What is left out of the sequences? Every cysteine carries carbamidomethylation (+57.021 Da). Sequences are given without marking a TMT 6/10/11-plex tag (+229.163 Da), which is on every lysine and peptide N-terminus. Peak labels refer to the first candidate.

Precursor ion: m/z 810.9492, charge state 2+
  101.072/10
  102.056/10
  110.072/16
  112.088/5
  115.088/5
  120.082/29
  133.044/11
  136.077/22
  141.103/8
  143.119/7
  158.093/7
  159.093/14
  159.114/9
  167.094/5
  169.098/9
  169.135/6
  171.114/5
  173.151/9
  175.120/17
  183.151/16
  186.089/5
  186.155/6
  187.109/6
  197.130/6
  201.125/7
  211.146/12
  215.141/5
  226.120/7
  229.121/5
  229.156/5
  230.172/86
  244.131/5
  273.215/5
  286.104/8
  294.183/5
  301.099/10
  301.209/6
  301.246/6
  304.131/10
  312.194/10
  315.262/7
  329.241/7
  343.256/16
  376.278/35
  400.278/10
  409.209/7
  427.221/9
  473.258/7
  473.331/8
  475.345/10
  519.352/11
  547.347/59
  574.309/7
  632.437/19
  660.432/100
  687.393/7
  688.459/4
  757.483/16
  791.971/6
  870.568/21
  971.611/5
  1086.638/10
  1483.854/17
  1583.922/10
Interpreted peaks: 343.256: b1; 400.278: b2; 547.347: b3; 660.432: b4; 757.483: b5; 870.568: b6; 971.611: b7; 1086.638: b8; 315.262: a1; 519.352: a3; 632.437: a4; 294.183: int. PLT-18; 312.194: int. PLT; 427.221: int. PLTD; 120.082: immonium F; 133.044: immonium C(cam); 230.172: tag ion
Top candidate: IGFIPLTDCASVV [high]
Formula: C71[13C]4H122N15[15N]O21S
Precursor mass error: +2.6 ppm
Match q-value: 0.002
Protein match: ABC-type transporter, periplasmic component: NitT family (H16_A0359, Q0KER1)
Protein positions: 70-82
Protein's organism: Cupriavidus necator
Specificity: one end was not made by the enzyme
Order not shown by the fragments: C9-V13

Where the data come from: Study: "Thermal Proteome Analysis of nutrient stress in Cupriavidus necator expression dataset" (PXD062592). Organism of origin: Cupriavidus necator H16. The sample: strain: H16; material: cells. Digestion of the proteins employed trypsin. Spectra were acquired on Q Exactive. Multiply charged fragments may be listed at their singly charged m/z, since the data were charge-deconvoluted.